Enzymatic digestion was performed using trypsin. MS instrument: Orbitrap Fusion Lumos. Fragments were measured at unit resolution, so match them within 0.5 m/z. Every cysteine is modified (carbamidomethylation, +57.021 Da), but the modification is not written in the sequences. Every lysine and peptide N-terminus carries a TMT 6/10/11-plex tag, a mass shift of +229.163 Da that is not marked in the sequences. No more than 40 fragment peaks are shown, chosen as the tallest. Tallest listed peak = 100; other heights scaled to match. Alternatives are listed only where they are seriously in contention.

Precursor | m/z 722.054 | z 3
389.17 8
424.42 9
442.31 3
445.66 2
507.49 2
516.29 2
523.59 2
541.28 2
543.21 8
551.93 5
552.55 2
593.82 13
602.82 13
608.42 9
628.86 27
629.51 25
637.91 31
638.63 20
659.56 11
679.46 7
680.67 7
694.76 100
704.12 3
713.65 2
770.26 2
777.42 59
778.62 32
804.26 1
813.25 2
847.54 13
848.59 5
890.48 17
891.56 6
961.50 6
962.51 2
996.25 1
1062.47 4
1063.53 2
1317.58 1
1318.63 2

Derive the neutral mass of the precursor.
Mass (neutral) 2163.140 Da, computed as (m/z − 1.00728) × 3.

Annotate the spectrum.
b7²⁺	424.42
y4	442.31
b10-H2O²⁺ or b10-NH3²⁺	543.21
b10²⁺	551.93
b11-H2O²⁺ or b11-NH3²⁺	593.82
b11²⁺	602.82
b4	608.42
b12-H2O²⁺	628.86
b12²⁺	637.91
y13²⁺	659.56
y7-H3PO4	679.46
b13²⁺ or y14²⁺	694.76
y7	777.42
b16-H3PO4²⁺	813.25
b7	847.54
b7 isotope	848.59
y8	890.48
y8 isotope	891.56
y9	961.50
y9 isotope	962.51
y10	1062.47
y10 isotope	1063.53

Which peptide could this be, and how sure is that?
VHAAPAAPSATALPAS(ph)PVAR
Confidence: 0.99

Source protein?
SH2 domain-containing protein 3C (SH2D3C, Q8N5H7), residues 425 to 444.

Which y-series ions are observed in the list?
y4, y7, y8, y9, y10 and y13.

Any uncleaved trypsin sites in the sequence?
No.

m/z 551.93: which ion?
The ion b10²⁺ accounts for m/z 551.93: the first 10 residues (VHAAPAAPSA), charge 2+.